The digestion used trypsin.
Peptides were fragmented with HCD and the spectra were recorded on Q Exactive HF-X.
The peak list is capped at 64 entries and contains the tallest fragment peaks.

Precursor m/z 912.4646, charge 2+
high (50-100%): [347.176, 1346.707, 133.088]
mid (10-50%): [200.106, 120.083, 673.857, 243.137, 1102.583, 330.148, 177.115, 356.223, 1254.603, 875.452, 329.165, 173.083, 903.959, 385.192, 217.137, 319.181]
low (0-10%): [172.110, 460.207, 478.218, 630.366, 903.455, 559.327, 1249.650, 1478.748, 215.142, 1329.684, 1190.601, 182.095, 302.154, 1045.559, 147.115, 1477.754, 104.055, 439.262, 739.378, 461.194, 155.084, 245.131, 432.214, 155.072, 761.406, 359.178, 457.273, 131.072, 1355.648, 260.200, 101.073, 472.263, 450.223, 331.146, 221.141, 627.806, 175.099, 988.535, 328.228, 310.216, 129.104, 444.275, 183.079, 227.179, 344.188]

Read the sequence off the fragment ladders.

The precursor at m/z 912.4646 with charge 2+ has a neutral mass of 1822.915 Da.

Start at 19.018 (water plus a proton) and follow the y series from the C-terminus:
y1 147.115: +128.097 = K
y2 260.200: +113.085 = L/I
y? 559.327: +299.127 = a gap of unknown composition
y? 630.366: +71.039 = A
y? 761.406: +131.040 = M
y? 875.452: +114.046 = N
y? 988.535: +113.083 = L/I
y? 1045.559: +57.024 = G
y? 1102.583: +57.024 = G
y? 1249.650: +147.067 = F
y? 1346.707: +97.057 = P
y? 1477.754: +131.047 = M
Remainder from the last y ion to MH+: 346.17 = a gap of unknown composition

b ladder as read from the N-terminus, with a proton (1.007) as the base:
b2 200.106: +199.099 = a gap, perhaps A + Q
b3 347.176: +147.070 = F
b4 478.218: +131.042 = M

Reading, N- to C-terminus: [199.099]FMPFGGLNMA[299.127]LK (unresolved stretches are given as masses). Mass does not tell L from I, so L stands for either.

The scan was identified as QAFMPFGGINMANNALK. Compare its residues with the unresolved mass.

199.099 Da is QA, whose residues add up to 199.096.
299.127 Da is NNA, whose residues add up to 299.123.
The whole peptide comes to 1822.886 Da, against 1822.915 measured.

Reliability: 99%
Peak annotations: a(1) at 101.073, imm(M) at 104.055, imm(F) at 120.083, y(1)-H2O at 129.104, y(1) at 147.115, a(2) at 172.110, b(2)-H2O at 182.095, b(2)-NH3 at 183.079, b(2) at 200.106, int PF-CO at 217.137, int PF at 245.131, y(2) at 260.200, int PFG at 302.154, a(3) at 319.181, b(3)-H2O at 329.165, b(3)-NH3 at 330.148, b(3) at 347.176, int INM at 359.178, a(4) at 450.223, b(4)-H2O at 460.207, b(4)-NH3 at 461.194, int PFGGI at 472.263, b(4) at 478.218, y(5) at 559.327, y(6) at 630.366, y(13)++ at 673.857, y(14)++ at 739.378, y(7) at 761.406, y(8) at 875.452, prec-H2O++ at 903.455, prec-H2O++ M+1 at 903.959, y(9) at 988.535, y(10) at 1045.559, y(11) at 1102.583, y(12) at 1249.650, y(13)-NH3 at 1329.684, y(13) at 1346.707, y(14) at 1477.754, y(14) M+1 at 1478.748